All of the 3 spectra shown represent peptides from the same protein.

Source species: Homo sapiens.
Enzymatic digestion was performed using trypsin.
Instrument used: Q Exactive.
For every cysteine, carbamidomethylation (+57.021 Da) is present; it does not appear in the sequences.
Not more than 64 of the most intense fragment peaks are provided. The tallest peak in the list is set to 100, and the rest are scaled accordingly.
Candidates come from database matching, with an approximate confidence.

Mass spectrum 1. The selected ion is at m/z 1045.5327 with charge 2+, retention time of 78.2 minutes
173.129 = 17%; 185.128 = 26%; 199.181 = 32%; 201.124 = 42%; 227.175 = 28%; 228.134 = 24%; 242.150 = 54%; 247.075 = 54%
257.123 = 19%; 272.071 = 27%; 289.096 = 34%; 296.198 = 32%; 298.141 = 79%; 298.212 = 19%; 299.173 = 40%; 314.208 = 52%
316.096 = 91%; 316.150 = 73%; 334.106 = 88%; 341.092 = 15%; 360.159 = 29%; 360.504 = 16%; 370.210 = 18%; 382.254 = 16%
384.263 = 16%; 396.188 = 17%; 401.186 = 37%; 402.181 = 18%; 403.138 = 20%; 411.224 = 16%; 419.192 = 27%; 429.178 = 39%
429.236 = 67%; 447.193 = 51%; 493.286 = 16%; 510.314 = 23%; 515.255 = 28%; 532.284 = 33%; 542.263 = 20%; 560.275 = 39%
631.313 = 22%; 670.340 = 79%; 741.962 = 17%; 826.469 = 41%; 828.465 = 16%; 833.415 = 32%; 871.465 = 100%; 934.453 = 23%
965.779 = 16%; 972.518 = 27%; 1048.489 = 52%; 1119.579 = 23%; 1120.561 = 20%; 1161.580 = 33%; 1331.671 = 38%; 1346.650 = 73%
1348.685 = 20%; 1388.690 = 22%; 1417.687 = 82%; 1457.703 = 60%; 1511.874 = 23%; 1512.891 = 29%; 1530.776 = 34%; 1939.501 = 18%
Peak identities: 382.254 -> y3+, 510.314 -> y4+, 670.340 -> y5+, 833.415 -> y6+, 934.453 -> y7+, 1048.489 -> y8+, 1161.580 -> y9+, 1346.650 -> y11+, 1417.687 -> y12+, 1530.776 -> y13+, 247.075 -> b2+, 334.106 -> b3+, 447.193 -> b4+, 560.275 -> b5+, 493.286 -> y4-NH3+, 316.096 -> b3-H2O+, 429.178 -> b4-H2O+, 542.263 -> b5-H2O+, 419.192 -> a4+, 242.150 -> int IAG, 257.123 -> int AGQ, 296.198 -> int SLL-H2O, 298.141 -> int DSL-H2O, 298.212 -> int LIA, 299.173 -> int GQI, 314.208 -> int SLL, 316.150 -> int DSL, 370.210 -> int IAGQ, 403.138 -> int CQN, 429.236 -> int DSLL
Best match: MDSLLIAGQINTYCQNIK[Label:13C(6)15N(2)] [0.99]

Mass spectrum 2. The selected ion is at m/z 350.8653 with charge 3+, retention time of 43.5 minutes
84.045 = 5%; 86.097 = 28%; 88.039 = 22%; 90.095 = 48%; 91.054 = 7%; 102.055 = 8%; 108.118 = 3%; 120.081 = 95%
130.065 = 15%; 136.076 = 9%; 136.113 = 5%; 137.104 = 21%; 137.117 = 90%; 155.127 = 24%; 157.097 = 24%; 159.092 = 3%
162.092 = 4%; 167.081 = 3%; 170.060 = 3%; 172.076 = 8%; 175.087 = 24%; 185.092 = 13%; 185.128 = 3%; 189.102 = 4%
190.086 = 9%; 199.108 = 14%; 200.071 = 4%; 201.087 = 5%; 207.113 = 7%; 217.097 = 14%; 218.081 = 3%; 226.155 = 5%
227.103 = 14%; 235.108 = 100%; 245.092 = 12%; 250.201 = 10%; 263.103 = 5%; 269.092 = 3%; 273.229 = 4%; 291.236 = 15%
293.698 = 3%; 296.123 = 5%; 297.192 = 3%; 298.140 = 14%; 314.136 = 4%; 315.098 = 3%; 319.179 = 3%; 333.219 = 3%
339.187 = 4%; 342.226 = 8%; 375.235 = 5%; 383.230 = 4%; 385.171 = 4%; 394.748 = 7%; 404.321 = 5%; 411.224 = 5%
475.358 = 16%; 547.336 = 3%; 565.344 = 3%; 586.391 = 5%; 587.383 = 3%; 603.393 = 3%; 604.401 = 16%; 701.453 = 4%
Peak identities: 155.127 -> y1+, 291.236 -> y2+, 404.321 -> y3+, 475.358 -> y4+, 604.401 -> y5+, 701.453 -> y6+, 394.748 -> y7++, 263.103 -> b2+, 137.117 -> y1-H2O+, 586.391 -> y5-H2O+, 293.698 -> y5-H2O++, 342.226 -> y6-H2O++, 245.092 -> b2-H2O+, 88.039 -> a1+, 235.108 -> a2+, 157.097 -> int SP-CO, 167.081 -> int SP-H2O, 185.092 -> int SP, 185.128 -> int AL, 199.108 -> int PE-CO, 201.087 -> int EA, 227.103 -> int PE, 250.201 -> int LK[Label:13C(6)15N(2)], 296.123 -> int SPE-H2O, 298.140 -> int PEA, 314.136 -> int SPE, 385.171 -> int SPEA, 411.224 -> int PEAL, 547.336 -> int PEALK[Label:13C(6)15N(2)], 84.045 -> E-H2O immonium, 86.097 -> L/I immonium, 102.055 -> E immonium, 120.081 -> F immonium
Best match: DFSPEALK[Label:13C(6)15N(2)]K[Label:13C(6)15N(2)] [0.99]

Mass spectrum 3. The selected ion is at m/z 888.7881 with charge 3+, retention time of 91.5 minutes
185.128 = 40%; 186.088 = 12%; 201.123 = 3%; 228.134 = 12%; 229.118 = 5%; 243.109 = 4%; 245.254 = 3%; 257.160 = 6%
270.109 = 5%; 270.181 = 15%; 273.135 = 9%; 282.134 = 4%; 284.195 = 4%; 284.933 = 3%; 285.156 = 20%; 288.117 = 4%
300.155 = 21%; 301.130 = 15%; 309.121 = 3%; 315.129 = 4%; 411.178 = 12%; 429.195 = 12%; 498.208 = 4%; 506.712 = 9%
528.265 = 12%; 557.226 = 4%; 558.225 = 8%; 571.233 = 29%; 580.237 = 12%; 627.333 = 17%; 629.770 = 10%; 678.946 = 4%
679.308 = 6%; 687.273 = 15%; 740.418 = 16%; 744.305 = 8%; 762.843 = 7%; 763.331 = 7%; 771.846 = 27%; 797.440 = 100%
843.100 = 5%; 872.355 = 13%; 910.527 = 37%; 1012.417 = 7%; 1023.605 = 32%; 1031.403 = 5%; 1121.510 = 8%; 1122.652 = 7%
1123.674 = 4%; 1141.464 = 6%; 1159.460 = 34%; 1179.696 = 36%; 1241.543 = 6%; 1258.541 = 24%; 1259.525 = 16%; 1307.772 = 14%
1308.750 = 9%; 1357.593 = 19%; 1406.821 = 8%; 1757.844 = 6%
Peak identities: 185.128 -> y1+, 300.155 -> y2+, 528.265 -> y4+, 627.333 -> y5+, 740.418 -> y6+, 797.440 -> y7+, 910.527 -> y8+, 1023.605 -> y9+, 1179.696 -> y11+, 1307.772 -> y12+, 1406.821 -> y13+, 843.100 -> y23+++, 301.130 -> b2+, 429.195 -> b3+, 558.225 -> b4+, 687.273 -> b5+, 744.305 -> b6+, 872.355 -> b7+, 1159.460 -> b10+, 580.237 -> b10++, 1258.541 -> b11+, 629.770 -> b11++, 1357.593 -> b12+, 679.308 -> b12++, 771.846 -> b14++, 411.178 -> b3-H2O+, 1012.417 -> b9-H2O+, 506.712 -> b9-H2O++, 1141.464 -> b10-H2O+, 571.233 -> b10-H2O++, 762.843 -> b14-H2O++, 763.331 -> b14-NH3++, 273.135 -> a2+, 186.088 -> int GQ, 201.123 -> int EV-CO, 228.134 -> int VQ, 229.118 -> int EV, 243.109 -> int GQG, 270.109 -> int GTE-H2O, 270.181 -> int GVL, 284.195 -> int LLG, 285.156 -> int VQG, 288.117 -> int GTE, 315.129 -> int EGQ
Best match: HYQEEGQGTEVVQGVLLGLVVEDR[Label:13C(6)15N(4)] [0.99]

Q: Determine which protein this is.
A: Eukaryotic translation initiation factor 3 subunit H (EIF3H, O15372).

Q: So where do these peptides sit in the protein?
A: HYQEEGQGTEVVQGVLLGLVVEDR (52-75), DFSPEALKK (181-189), MDSLLIAGQINTYCQNIK (314-331).

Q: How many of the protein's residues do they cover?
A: 14% of the protein: 51 of 352 residues.